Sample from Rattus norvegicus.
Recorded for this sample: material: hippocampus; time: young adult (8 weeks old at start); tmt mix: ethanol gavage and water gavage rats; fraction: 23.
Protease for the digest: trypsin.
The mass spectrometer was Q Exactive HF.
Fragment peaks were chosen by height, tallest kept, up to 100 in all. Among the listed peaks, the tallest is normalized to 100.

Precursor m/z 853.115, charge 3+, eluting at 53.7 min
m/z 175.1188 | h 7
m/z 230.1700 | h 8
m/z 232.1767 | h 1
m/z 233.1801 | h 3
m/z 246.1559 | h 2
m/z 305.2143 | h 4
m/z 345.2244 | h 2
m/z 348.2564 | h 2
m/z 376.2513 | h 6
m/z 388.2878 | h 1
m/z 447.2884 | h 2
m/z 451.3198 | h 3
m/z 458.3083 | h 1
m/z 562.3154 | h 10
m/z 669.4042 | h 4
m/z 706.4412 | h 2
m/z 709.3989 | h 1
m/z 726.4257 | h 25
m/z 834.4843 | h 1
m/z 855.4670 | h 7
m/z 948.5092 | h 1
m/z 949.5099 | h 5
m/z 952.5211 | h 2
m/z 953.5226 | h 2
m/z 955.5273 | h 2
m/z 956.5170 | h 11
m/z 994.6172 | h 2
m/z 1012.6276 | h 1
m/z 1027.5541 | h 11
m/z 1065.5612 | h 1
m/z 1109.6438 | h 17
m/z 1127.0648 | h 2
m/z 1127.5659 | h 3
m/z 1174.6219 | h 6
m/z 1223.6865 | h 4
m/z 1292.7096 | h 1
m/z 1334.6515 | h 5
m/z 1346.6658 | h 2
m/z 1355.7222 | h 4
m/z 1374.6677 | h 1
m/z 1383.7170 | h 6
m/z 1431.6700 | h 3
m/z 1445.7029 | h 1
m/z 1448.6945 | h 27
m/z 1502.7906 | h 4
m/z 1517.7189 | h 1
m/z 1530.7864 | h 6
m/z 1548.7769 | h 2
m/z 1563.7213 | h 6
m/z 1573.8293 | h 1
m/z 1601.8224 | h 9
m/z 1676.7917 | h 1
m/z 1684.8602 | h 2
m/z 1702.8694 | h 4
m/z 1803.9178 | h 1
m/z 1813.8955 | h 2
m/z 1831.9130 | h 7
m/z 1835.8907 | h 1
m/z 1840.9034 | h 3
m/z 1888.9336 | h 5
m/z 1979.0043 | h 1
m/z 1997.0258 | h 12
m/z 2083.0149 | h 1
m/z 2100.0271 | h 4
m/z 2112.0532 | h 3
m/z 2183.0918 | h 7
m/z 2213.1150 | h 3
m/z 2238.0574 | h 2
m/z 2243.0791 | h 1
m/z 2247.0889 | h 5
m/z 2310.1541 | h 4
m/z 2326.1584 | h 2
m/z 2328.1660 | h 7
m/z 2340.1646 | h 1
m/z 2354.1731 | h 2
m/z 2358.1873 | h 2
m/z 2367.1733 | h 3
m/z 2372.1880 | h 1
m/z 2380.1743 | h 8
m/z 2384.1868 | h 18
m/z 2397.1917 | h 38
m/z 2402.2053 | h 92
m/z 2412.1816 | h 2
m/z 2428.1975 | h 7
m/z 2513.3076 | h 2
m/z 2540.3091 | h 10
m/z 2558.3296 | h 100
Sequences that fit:
1. [TMTpro]-AADK[TMTpro]DNC[Carbamidomethyl]FATEGPNLVAR (almost certain)
Calculated monoisotopic mass: 2556.3252 Da | Bonds covered: 16 of 17 | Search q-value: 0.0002 | Residues whose order the peaks leave open: P13-N14
Identified fragments: y1 = 175.12 | y2 = 246.16 | intact tag = 305.21 | y3 = 345.22 | a1 = 348.26 | b1 = 376.25 | b2 = 447.29 | y4 = 458.31 | b3 = 562.32 | y6 = 669.40 | y7-NH3 = 709.40 | y7 = 726.43 | y8 = 855.47 | y9 = 956.52 | b4 = 994.62 | y10 = 1027.55 | b5 = 1109.64 | y11 = 1174.62 | b6 = 1223.69 | y12 = 1334.65 | a7 = 1355.72 | b7 = 1383.72 | y13-NH3 = 1431.67 | y13 = 1448.69 | a8 = 1502.79 | b8 = 1530.79 | y14 = 1563.72 | a9 = 1573.83 | b9 = 1601.82 | b10-H2O = 1684.86 | b10 = 1702.87 | a11 = 1803.92 | b11-H2O = 1813.90 | b11 = 1831.91 | b12 = 1888.93 | y15-NH3 = 1979.00 | b14-NH3 = 2083.01 | b14 = 2100.03 | b15 = 2213.12